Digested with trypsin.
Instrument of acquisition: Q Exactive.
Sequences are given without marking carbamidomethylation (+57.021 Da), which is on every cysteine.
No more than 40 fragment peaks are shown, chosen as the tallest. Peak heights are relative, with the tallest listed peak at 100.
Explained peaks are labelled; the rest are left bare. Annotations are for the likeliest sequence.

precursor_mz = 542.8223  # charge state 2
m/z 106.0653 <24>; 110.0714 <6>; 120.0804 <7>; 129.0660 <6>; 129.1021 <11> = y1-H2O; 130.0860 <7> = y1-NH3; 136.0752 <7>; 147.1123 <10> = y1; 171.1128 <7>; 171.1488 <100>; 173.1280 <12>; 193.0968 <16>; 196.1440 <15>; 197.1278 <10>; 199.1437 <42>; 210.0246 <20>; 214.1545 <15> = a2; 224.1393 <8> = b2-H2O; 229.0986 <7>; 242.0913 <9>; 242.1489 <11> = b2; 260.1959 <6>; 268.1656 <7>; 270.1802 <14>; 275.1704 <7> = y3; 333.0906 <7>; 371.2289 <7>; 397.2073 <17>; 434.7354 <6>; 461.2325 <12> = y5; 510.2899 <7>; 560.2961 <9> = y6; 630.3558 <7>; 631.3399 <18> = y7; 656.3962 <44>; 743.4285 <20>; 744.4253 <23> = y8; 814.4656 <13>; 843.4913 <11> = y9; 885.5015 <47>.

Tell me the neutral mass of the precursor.
Using (m/z − 1.00728) × 2, the mass is 1083.630 Da.

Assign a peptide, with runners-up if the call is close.
QIVIAVGEGAK
Estimated confidence: secure, 99%

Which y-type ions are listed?
y1, y3, y5, y6, y7, y8 and y9.